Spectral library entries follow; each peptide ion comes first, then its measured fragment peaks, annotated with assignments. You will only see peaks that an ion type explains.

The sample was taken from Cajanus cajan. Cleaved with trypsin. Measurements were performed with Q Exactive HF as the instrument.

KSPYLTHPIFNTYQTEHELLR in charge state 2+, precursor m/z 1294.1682
175.119; 89 y1 / 239.115; 31 internal-TH / 261.123; 122 internal-PY
374.207; 42 internal-PYL / 401.286; 35 y3 / 475.255; 43 internal-PYLT
584.321; 43 b10-NH3²⁺ / 612.314; 121 internal-PYLTH / 667.391; 172 y5
672.372; 29 b6-H2O / 799.447; 119 a7 / 809.432; 167 b7-H2O
827.442; 258 b7 / 880.965; 32 y14²⁺ / 940.478; 44 y15-H2O²⁺
1186.610; 56 y19²⁺ / 1188.610; 43 y9 / 1221.621; 43 y20-NH3²⁺
1285.166; 34 prec-H2O²⁺ / 1285.670; 176 prec-NH3²⁺ / 1403.686; 49 y11
1550.766; 112 y12 / 1663.838; 59 y13 / 1743.894; 40 y14-NH3
1760.896; 999 y14 / 1897.961; 238 y15 / 1998.998; 130 y16
Confidence: confident